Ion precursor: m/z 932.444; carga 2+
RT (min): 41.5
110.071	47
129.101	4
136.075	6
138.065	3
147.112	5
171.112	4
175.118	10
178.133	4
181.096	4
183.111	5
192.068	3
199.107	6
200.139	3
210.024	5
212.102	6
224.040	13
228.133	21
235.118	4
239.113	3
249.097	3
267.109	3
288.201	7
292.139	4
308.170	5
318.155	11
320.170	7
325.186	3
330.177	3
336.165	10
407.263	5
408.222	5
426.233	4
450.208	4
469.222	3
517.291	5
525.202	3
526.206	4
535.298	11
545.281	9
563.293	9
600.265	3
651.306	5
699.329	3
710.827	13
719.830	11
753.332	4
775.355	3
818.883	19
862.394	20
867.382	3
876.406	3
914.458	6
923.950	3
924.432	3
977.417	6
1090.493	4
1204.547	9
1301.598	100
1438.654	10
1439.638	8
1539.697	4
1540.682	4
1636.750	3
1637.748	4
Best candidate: LNPTHPNIDYVMYMR
Confidence in the match: 0.99
PTMs: none
Calculated mass: 1862.8808 Da
Matched intensity: 77%
Bonds covered: 12 of 14
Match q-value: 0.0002
Order taken from the database: L1-N2, Y13-M14
Peak labels:
110.071 immonium H
136.075 immonium Y
171.112 internal-PT-CO
175.118 y1+
181.096 internal-PT-H2O
199.107 internal-PT
200.139 a2+
212.102 internal-NP
228.133 b2+
235.118 internal-HP
239.113 internal-TH
318.155 internal-PTH-H2O
325.186 b3+
336.165 internal-PTH
408.222 b4-H2O+
426.233 b4+
450.208 internal-NPTH
469.222 y3+
535.298 a5+
545.281 b5-H2O+
563.293 b5+
600.265 y4+
651.306 y10++
699.329 y5+
710.827 y11-H2O++
719.830 y11++
818.883 y13++
862.394 y6+
867.382 y14-NH3++
977.417 y7+
1090.493 y8+
1204.547 y9+
1301.598 y10+
1438.654 y11+
1539.697 y12+
1636.750 y13+
1637.748 y13+ isotope

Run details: The proteins underwent trypsin digestion. The instrument in this experiment was Q Exactive HF.